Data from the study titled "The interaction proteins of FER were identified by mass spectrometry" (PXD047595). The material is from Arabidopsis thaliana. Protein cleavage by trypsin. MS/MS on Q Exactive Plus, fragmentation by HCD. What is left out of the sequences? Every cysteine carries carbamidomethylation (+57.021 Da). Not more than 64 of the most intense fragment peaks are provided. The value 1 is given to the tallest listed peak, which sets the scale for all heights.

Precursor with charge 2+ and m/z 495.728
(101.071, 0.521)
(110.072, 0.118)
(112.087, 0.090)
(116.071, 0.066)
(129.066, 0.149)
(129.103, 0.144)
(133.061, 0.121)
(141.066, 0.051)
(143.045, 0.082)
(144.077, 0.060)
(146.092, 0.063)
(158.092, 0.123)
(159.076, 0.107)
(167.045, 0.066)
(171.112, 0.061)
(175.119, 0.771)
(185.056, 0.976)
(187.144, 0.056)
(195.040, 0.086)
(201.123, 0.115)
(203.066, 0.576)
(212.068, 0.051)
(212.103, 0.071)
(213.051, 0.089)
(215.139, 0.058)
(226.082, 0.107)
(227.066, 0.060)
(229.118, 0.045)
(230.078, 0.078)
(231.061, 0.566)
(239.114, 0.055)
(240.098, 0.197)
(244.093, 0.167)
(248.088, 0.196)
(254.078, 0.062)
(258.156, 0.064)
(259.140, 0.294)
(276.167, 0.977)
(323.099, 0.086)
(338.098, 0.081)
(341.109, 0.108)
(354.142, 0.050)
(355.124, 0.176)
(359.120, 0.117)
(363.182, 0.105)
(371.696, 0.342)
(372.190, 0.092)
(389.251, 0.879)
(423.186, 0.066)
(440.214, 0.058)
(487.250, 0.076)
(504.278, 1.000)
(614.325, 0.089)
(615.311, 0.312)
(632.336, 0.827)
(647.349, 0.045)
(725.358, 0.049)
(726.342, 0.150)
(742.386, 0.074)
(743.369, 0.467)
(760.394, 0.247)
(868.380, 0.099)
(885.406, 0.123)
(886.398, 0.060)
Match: DDQQDITR [0.99]
Matched intensity: 69%; Backbone bonds with an ion: 6 of 7; Precursor neutral mass: 989.441 Da; Peptide ends: one end was not made by the enzyme; Residues whose order the peaks leave open: none
Explained peaks:
101.071,imm. Q
112.087,imm. R-NH3
158.092,y1-NH3
175.119,y1
187.144,IT-CO internal
201.123,DI-CO internal
203.066,a2
213.051,b2-H2O
215.139,IT internal
229.118,DI internal
231.061,b2
244.093,DQ internal
258.156,y2-H2O
259.140,y2-NH3
276.167,y2
341.109,b3-H2O
359.120,b3
371.696,y6-H2O²⁺
372.190,y6-NH3²⁺
389.251,y3
487.250,y4-NH3
504.278,y4
614.325,y5-H2O
615.311,y5-NH3
632.336,y5
742.386,y6-H2O
743.369,y6-NH3
760.394,y6